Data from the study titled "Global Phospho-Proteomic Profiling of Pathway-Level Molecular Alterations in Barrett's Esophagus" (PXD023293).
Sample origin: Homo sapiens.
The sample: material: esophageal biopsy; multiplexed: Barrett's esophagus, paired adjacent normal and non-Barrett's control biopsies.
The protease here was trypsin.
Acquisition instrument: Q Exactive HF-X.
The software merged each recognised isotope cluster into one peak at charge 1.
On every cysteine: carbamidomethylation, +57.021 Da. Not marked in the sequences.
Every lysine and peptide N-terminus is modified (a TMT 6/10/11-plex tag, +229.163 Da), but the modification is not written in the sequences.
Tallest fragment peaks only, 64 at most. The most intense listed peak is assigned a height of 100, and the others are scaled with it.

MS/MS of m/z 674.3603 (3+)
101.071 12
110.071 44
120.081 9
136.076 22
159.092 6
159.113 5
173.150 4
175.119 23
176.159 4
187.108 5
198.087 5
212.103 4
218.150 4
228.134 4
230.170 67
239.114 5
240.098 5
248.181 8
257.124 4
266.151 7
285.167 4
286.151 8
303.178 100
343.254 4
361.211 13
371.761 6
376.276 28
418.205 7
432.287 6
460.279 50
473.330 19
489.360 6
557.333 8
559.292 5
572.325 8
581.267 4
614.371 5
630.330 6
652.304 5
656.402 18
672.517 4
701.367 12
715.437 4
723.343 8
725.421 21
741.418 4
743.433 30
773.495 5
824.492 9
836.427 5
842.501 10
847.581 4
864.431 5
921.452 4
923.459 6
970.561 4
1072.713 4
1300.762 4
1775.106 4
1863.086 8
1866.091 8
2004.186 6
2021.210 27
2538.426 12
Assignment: MVPVSVQQSLAAYN[+0.9840]QR (confident)
Explained intensity: 61%; Protein: Programmed cell death 6-interacting protein (PDCD6IP, Q8WUM4); Species: Homo sapiens; Measured neutral mass: 2020.059 Da
Annotated peaks: 175.119 -> y1, 303.178 -> y2, 418.205 -> y3, 581.267 -> y4, 652.304 -> y5, 723.343 -> y6, 836.427 -> y7, 923.459 -> y8, 361.211 -> b1, 460.279 -> b2, 557.333 -> b3, 656.402 -> b4, 743.433 -> b5, 842.501 -> b6, 970.561 -> b7, 285.167 -> y2-H2O, 286.151 -> y2-NH3, 725.421 -> b5-H2O, 824.492 -> b6-H2O, 432.287 -> a2, 715.437 -> a5, 159.113 -> int(VS-CO), 187.108 -> int(VS), 228.134 -> int(VQ), 257.124 -> int(QQ), 101.071 -> immonium Q, 136.076 -> immonium Y, 230.170 -> whole tag